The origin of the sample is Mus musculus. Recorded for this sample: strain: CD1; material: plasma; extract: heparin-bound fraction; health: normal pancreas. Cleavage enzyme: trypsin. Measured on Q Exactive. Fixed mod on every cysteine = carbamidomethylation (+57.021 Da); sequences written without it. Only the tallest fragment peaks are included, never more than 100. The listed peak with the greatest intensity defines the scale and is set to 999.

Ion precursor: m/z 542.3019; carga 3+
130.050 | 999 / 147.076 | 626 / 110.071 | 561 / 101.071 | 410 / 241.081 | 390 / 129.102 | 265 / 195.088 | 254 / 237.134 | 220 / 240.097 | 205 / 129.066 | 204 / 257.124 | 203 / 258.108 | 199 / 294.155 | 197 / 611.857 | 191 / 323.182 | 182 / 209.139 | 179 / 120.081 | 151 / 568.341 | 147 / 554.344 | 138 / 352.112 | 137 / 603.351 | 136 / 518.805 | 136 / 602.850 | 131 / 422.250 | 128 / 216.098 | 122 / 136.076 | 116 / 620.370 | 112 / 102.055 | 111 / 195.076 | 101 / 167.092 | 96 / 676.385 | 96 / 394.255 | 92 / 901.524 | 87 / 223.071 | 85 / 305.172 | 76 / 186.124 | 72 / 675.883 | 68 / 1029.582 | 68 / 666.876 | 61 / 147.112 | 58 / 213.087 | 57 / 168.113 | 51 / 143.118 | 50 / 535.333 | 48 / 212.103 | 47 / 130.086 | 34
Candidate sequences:
#1 KGHVLFRPTVSQQQ 99%
PTMs: none; Share of listed intensity explained: 75%; Measured neutral mass: 1623.884 Da; Termini: one end was not made by the enzyme; Residues the ladder does not order: K1-G2, F6-T9
Peak identities: y1 (147.076), b2 (186.124), b3 (323.182), b4 (422.250), b5 (535.333), b9^2 (518.805), b10^2 (568.341), b11^2 (611.857), b12^2 (675.883), y1-H2O (129.066), y1-NH3 (130.050), y2-H2O (257.124), y2-NH3 (258.108), b2-H2O (168.113), b3-H2O (305.172), b11-H2O^2 (602.850), b12-H2O^2 (666.876), a4 (394.255), int. GH-CO (167.092), int. GH (195.088), int. HV-CO (209.139), int. SQ (216.098), int. HV (237.134), int. GHV (294.155), imm Q (101.071), imm H (110.071), imm F (120.081), b11-H2O^2+i (603.351), b12^2+i (676.385)